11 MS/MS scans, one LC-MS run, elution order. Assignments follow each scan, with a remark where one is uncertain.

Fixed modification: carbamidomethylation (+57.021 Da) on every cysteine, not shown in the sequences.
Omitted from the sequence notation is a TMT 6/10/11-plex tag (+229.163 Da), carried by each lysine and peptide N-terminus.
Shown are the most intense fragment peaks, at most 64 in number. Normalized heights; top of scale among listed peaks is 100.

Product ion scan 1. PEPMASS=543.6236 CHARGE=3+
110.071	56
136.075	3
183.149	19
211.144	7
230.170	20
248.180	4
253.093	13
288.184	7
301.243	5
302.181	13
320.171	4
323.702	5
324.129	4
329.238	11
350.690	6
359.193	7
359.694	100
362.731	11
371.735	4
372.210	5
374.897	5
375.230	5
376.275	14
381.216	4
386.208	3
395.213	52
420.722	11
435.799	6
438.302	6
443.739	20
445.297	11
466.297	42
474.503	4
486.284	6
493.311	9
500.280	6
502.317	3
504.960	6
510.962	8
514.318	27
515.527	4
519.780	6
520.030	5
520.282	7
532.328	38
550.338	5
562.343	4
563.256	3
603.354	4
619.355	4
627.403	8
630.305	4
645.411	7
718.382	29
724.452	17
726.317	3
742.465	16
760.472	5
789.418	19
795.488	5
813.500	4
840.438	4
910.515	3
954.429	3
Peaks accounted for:
376.275 → y1+
630.305 → y3+
840.438 → y5+
420.722 → y5++
329.238 → b1+
466.297 → b2+
603.354 → b3+
302.181 → b3++
718.382 → b4+
359.694 → b4++
789.418 → b5+
395.213 → b5++
443.739 → b6++
500.280 → b7++
445.297 → y2-H3PO4+
532.328 → y3-H3PO4+
645.411 → y4-H3PO4+
742.465 → y5-H3PO4+
371.735 → y5-H3PO4++
813.500 → y6-H3PO4+
350.690 → b4-H2O++
386.208 → b5-H2O++
301.243 → a1+
438.302 → a2+
510.962 → parent-H3PO4+++
183.149 → int. PL-CO
211.144 → int. PL
253.093 → int. HD
324.129 → int. HDA
110.071 → imm H
230.170 → whole tag
Sequences that fit:
- VHHDAPLSS[Phospho]K - highly likely
- VHHDAPLS[Phospho]SK - less likely
Positional isomers that this scan does not fully resolve.
Modifications: phosphorylation on S9

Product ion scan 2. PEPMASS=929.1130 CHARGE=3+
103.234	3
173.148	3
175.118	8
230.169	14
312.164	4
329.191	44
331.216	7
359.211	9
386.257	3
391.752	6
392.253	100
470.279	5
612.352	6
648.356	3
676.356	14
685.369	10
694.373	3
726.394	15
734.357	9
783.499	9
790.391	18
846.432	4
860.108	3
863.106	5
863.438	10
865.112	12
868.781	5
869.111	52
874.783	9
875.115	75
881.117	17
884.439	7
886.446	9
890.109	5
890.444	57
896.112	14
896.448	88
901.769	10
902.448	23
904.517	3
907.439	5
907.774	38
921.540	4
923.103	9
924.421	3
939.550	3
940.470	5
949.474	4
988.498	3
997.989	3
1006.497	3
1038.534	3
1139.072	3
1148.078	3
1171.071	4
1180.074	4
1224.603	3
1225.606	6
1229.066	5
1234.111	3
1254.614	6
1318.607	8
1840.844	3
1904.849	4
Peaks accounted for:
175.118 → y1+
329.191 → y3+
783.499 → y5+
392.253 → y5++
734.357 → y11++
359.211 → b1+
676.356 → b4+
790.391 → b5+
988.498 → b7+
1318.607 → b10+
1229.066 → b18++
312.164 → y3-NH3+
939.550 → y7-H3PO4+
470.279 → y7-H3PO4++
685.369 → y11-H3PO4++
949.474 → y16-H3PO4++
1006.497 → y17-H3PO4++
612.352 → b4-CH4SO+
726.394 → b5-CH4SO+
1038.534 → b8-CH4SO+
1254.614 → b10-CH4SO+
1904.849 → b16-H3PO4+
1180.074 → b18-H3PO4++
331.216 → a1+
648.356 → a4+
896.448 → parent-H3PO4+++
907.774 → parent-CH4SO+++
923.103 → parent-H2O+++
230.169 → whole tag
Sequences that fit:
- EM[Oxidation]GINPTNTDSNTQSS[Phospho]PKPGR - more likely than not
- EM[Oxidation]GINPTNTDSNTQS[Phospho]SPKPGR - less likely
Positional isomers that this scan does not fully resolve.

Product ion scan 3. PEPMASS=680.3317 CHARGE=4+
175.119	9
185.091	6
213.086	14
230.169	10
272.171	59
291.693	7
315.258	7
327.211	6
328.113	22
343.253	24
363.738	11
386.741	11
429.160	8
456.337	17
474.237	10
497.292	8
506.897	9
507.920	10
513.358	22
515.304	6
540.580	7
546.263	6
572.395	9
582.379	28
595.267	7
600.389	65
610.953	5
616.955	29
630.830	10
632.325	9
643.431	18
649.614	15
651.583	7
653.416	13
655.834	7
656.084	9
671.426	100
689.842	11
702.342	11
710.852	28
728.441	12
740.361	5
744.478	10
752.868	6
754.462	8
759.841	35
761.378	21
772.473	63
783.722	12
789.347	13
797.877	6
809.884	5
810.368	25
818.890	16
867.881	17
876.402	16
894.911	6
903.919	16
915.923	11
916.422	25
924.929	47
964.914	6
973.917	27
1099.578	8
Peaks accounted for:
175.119 → y1+
272.171 → y2+
595.267 → y4+
759.841 → y12++
506.897 → y12+++
810.368 → y13++
540.580 → y13+++
867.881 → y14++
973.917 → y16++
649.614 → y16+++
343.253 → b1+
456.337 → b2+
513.358 → b3+
600.389 → b4+
671.426 → b5+
772.473 → b6+
1099.578 → b9+
497.292 → y4-H3PO4+
710.852 → y12-H3PO4++
761.378 → y13-H3PO4++
818.890 → y14-H3PO4++
876.402 → y15-H3PO4++
924.929 → y16-H3PO4++
964.914 → y16-H2O++
582.379 → b4-H2O+
653.416 → b5-H2O+
754.462 → b6-H2O+
315.258 → a1+
572.395 → a4+
643.431 → a5+
744.478 → a6+
655.834 → parent-H3PO4++++
185.091 → int. PD-CO
213.086 → int. PD
328.113 → int. PDD
429.160 → int. TPDD
230.169 → whole tag
656.084 → parent-H3PO4++++ iso1
Sequences that fit:
- ILGSATPDDTPQERPNSDRS[Phospho]PR - highly likely
- ILGSATPDDTPQERPNS[Phospho]DRSPR - less likely
Positional isomers that this scan does not fully resolve.
Modifications: phosphorylation on S20

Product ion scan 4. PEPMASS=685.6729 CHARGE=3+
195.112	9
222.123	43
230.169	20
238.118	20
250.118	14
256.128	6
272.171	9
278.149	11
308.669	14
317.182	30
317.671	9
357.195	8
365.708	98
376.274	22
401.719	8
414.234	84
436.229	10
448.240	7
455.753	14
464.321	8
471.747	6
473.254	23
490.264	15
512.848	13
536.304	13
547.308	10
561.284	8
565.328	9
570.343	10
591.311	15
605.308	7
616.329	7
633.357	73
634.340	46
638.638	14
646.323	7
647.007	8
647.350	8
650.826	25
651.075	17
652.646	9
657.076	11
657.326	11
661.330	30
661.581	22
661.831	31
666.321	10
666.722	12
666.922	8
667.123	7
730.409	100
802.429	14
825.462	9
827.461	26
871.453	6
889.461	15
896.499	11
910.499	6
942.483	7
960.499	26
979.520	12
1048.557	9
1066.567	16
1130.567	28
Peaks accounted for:
376.274 → y1+
536.304 → y2+
633.357 → y3+
317.182 → y3++
730.409 → y4+
365.708 → y4++
827.461 → y5+
414.234 → y5++
448.240 → b2+
547.308 → b3+
634.340 → b4+
802.429 → b6+
889.461 → b7+
960.499 → b8+
308.669 → y3-NH3++
357.195 → y4-NH3++
910.499 → y6-H3PO4+
455.753 → y6-H3PO4++
570.343 → b4-CH4SO+
616.329 → b4-H2O+
825.462 → b7-CH4SO+
871.453 → b7-H2O+
896.499 → b8-CH4SO+
942.483 → b8-H2O+
1130.567 → b10-H3PO4+
195.112 → int. PP
238.118 → int. SPA-H2O
256.128 → int. SPA
230.169 → whole tag
Sequences that fit:
- AM[Oxidation]VSPASAST[Phospho]PPPCK - highly likely
- AM[Oxidation]VSPASAS[Phospho]TPPPCK - less likely
Positional isomers that this scan does not fully resolve.
Modifications: oxidation on M2 and phosphorylation on T10

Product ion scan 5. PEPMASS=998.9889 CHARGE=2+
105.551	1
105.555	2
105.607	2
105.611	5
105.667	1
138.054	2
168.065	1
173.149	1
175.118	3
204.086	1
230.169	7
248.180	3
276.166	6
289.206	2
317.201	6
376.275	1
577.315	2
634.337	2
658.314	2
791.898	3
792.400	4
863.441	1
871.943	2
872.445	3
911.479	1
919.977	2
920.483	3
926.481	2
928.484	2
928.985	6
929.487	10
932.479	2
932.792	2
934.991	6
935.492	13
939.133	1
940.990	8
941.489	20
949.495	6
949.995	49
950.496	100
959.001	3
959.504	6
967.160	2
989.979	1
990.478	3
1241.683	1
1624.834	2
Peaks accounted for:
175.118 → y1+
276.166 → y2+
317.201 → b1+
577.315 → b3+
634.337 → b4+
1241.683 → b10+
658.314 → y6-H3PO4+
791.898 → y15-H3PO4++
289.206 → a1+
949.995 → parent-H3PO4++
989.979 → parent-H2O++
990.478 → parent-NH3++
230.169 → whole tag
792.400 → y15-H3PO4++ iso1
950.496 → parent-H3PO4++ iso1
Sequences that fit:
- SPYGPSPLGRPS[Phospho]SETR - about even
- SPYGPSPLGRPSS[Phospho]ETR - about even
Positional isomers that this scan does not fully resolve.

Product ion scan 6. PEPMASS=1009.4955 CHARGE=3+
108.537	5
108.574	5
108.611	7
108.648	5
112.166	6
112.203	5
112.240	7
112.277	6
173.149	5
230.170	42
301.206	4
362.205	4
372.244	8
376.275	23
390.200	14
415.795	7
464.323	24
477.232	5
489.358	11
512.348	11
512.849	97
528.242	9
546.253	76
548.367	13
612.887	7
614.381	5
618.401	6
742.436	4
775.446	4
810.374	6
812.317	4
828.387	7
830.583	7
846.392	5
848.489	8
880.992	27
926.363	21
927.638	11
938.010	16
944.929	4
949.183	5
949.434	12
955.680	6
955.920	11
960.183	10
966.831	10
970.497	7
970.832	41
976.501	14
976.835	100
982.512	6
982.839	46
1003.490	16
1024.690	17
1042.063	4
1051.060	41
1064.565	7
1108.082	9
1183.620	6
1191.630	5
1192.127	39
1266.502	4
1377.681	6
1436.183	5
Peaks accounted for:
376.275 → y1+
489.358 → y2+
618.401 → y3+
848.489 → y5+
1064.565 → y7+
775.446 → y9++
880.992 → y11++
938.010 → y12++
1051.060 → y14++
1108.082 → y15++
1192.127 → y17++
390.200 → b1+
477.232 → b2+
812.317 → b5+
926.363 → b6+
1266.502 → b9+
1042.063 → y14-H2O++
1183.620 → y17-NH3++
546.253 → b3-H3PO4+
828.387 → b6-H3PO4+
362.205 → a1+
976.835 → parent-H3PO4+++
1003.490 → parent-H2O+++
230.170 → whole tag
Sequences that fit:
- CSS[Phospho]PANPENPNKQSETEELK - almost certain
Modifications: phosphorylation on S3

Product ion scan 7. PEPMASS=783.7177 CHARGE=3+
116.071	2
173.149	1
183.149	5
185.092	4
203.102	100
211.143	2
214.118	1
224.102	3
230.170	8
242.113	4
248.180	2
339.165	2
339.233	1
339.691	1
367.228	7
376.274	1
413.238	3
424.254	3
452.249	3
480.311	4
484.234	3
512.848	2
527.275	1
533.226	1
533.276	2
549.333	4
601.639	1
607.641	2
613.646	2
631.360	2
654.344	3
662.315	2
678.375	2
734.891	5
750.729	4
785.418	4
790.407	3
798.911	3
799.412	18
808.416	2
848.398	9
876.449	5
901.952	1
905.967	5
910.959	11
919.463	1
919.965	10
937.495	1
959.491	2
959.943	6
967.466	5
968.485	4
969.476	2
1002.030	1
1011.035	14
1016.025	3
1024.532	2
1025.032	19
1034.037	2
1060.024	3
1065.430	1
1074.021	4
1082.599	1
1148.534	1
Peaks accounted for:
203.102 → y2+
413.238 → y4+
654.344 → y7+
367.228 → b1+
480.311 → b2+
533.226 → b7++
848.398 → b11++
1074.021 → b16++
185.092 → y2-H2O+
549.333 → b3-H3PO4+
678.375 → b4-H3PO4+
339.691 → b4-H3PO4++
967.466 → b7-H3PO4+
484.234 → b7-H3PO4++
734.891 → b10-H3PO4++
799.412 → b11-H3PO4++
876.449 → b13-H3PO4++
919.965 → b14-H3PO4++
959.943 → b14-H2O++
968.485 → b15-H3PO4++
1025.032 → b16-H3PO4++
339.233 → a1+
183.149 → int. PL-CO
211.143 → int. PL
224.102 → int. PGS-H2O
242.113 → int. PGS
339.165 → int. PGSP
452.249 → int. PGSPL
631.360 → int. SGKE
230.170 → whole tag
Sequences that fit:
- HLS[Phospho]ESSDSGKEPGSPLPS - highly likely
Modifications: phosphorylation on S3

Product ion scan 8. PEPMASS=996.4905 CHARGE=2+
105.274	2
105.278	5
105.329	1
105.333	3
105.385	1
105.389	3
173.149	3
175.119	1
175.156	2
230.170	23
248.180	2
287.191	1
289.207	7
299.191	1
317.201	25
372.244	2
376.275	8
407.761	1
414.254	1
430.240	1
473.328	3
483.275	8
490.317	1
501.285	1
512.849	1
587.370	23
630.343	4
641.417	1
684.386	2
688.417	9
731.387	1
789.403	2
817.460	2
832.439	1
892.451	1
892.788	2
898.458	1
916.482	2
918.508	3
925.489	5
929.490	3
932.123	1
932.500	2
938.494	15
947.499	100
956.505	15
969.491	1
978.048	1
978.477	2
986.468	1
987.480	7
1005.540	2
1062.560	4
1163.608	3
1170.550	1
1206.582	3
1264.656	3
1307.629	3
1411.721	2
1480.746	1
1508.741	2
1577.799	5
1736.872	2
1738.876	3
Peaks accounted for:
376.275 → y1+
490.317 → y2+
587.370 → y3+
688.417 → y4+
817.460 → y5+
918.508 → y6+
1005.540 → y7+
1062.560 → y8+
1163.608 → y9+
1264.656 → y10+
1411.721 → y11+
317.201 → b1+
414.254 → b2+
1480.746 → y12-H3PO4+
1577.799 → y13-H3PO4+
789.403 → y13-H3PO4++
483.275 → b3-H3PO4+
630.343 → b4-H3PO4+
731.387 → b5-H3PO4+
832.439 → b6-H3PO4+
1206.582 → b10-H3PO4+
1307.629 → b11-H3PO4+
289.207 → a1+
947.499 → parent-H3PO4++
987.480 → parent-H2O++
230.170 → whole tag
Sequences that fit:
- SPS[Phospho]FTTGSTETPNK - almost certain
Modifications: phosphorylation on S3

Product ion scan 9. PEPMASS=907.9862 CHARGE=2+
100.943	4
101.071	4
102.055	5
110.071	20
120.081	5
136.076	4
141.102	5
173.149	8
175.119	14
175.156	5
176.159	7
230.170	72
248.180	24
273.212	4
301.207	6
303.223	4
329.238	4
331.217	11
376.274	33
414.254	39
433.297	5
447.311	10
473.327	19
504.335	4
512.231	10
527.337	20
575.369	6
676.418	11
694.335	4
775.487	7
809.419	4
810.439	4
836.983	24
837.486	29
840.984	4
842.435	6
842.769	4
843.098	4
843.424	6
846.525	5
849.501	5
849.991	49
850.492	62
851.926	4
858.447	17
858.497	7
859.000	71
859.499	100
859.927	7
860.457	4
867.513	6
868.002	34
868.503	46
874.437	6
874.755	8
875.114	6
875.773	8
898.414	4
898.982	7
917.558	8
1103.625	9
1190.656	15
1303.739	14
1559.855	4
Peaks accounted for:
376.274 → y1+
447.311 → y2+
575.369 → y3+
676.418 → y4+
775.487 → y5+
846.525 → y6+
917.558 → y7+
1103.625 → y9+
1190.656 → y10+
1303.739 → y11+
331.217 → b1+
512.231 → b2+
898.414 → b6+
414.254 → b2-H3PO4+
527.337 → b3-H3PO4+
694.335 → b4-H2O+
303.223 → a1+
859.000 → parent-H3PO4++
898.982 → parent-H2O++
101.071 → imm Q
102.055 → imm E
230.170 → whole tag
859.499 → parent-H3PO4++ iso1
Sequences that fit:
- TT[Phospho]ISGEAAVTQAK - almost certain
Modifications: phosphorylation on T2

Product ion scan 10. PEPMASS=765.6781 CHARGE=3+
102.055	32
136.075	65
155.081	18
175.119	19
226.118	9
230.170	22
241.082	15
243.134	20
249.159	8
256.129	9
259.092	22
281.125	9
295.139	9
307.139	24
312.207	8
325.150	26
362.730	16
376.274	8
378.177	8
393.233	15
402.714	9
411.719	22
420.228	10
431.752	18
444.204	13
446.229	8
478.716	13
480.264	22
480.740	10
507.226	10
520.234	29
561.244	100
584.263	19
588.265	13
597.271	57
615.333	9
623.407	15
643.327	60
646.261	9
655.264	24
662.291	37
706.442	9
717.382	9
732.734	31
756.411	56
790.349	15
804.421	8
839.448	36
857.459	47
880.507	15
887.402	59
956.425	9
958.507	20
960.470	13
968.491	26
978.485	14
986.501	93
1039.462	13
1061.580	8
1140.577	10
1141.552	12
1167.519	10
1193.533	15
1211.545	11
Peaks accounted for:
175.119 → y1+
561.244 → y4+
281.125 → y4++
662.291 → y5+
790.349 → y6+
887.402 → y7+
444.204 → y7++
655.264 → y11++
393.233 → b1+
480.264 → b2+
643.327 → b3+
756.411 → b4+
857.459 → b5+
986.501 → b6+
1140.577 → b8+
956.425 → y8-H3PO4+
478.716 → y8-H3PO4++
1211.545 → y11-H3PO4+
646.261 → y11-H2O++
839.448 → b5-H2O+
968.491 → b6-H2O+
615.333 → a3+
958.507 → a6+
155.081 → int. PG
226.118 → int. PQ
256.129 → int. PGT
102.055 → imm E
136.075 → imm Y
230.170 → whole tag
Sequences that fit:
- YSYLTEPGTS[Phospho]PQTPCER - almost certain
Modifications: phosphorylation on S10

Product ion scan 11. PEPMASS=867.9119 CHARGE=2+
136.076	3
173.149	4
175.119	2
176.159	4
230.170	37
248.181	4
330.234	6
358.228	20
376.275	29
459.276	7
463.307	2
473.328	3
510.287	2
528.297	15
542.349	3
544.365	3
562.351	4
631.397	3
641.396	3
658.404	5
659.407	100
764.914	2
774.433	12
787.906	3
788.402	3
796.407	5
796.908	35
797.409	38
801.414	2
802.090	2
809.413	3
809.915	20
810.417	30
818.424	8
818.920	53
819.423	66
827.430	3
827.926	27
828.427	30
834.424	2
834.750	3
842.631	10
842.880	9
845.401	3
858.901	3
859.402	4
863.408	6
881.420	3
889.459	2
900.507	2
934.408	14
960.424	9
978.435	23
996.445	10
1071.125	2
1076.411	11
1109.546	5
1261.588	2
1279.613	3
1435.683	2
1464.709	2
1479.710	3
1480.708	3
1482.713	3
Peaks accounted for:
376.275 → y1+
562.351 → y2+
659.407 → y3+
774.433 → y4+
889.459 → y5+
1109.546 → y7+
358.228 → b1+
459.276 → b2+
1076.411 → b7+
641.396 → y3-H2O+
1279.613 → y9-H3PO4+
528.297 → b3-H3PO4+
863.408 → b6-H3PO4+
978.435 → b7-H3PO4+
330.234 → a1+
818.920 → parent-H3PO4++
858.901 → parent-H2O++
859.402 → parent-NH3++
136.076 → imm Y
230.170 → whole tag
819.423 → parent-H3PO4++ iso1
Sequences that fit:
- QTS[Phospho]GYDDPWK - almost certain
Modifications: phosphorylation on S3

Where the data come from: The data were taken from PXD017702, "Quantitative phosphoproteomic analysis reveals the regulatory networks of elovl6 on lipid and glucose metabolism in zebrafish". The sample comes from Danio rerio. Conditions of this sample: material: liver; extract: IMAC phosphopeptide enrichment; tmt mix: wild type and elovl6 knockout livers. Proteins were proteolysed with trypsin. How were the spectra acquired? On Q Exactive Plus, using HCD.